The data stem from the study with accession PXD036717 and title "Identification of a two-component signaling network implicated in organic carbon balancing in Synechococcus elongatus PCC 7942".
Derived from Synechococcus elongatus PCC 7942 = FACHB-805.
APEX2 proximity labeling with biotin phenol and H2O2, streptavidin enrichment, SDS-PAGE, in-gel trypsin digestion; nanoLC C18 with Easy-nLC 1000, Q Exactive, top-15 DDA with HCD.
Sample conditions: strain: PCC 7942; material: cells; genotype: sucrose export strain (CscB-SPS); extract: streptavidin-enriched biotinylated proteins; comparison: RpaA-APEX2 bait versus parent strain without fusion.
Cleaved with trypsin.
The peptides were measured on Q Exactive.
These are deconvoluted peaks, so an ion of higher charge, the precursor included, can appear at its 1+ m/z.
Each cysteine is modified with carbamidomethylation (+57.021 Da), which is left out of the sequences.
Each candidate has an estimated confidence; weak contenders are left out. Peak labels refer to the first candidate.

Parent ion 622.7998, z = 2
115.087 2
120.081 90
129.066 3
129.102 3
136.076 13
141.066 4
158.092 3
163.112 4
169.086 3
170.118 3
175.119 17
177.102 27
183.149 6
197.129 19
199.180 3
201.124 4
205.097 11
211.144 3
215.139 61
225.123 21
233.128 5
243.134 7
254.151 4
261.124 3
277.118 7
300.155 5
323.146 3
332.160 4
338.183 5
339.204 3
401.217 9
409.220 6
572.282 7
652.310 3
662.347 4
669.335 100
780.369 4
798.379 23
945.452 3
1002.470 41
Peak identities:
175.12,y1
338.18,y2
409.22,y3
572.28,y4
669.34,y5
798.38,y6
945.45,y7
1002.47,y8
243.13,b2
300.16,b3
158.09,y1-NH3
652.31,y5-NH3
780.37,y6-H2O
225.12,b2-H2O
215.14,a2
177.10,int(GF-CO)
205.10,int(GF)
233.13,int(PY-CO)
261.12,int(PY)
277.12,int(FE)
332.16,int(PYA)
120.08,F immonium
136.08,Y immonium
Candidate: ELGFEPYAYR
ID confidence: firm
Other contenders: n/a
Elemental formula: C59H81N13O17 | Precursor error: -1.8 ppm | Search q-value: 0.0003 | Source protein: Lysine--tRNA ligase (lysS, Q31KH4) | Species: Synechococcus elongatus | Stretches of unproven order: E1-L2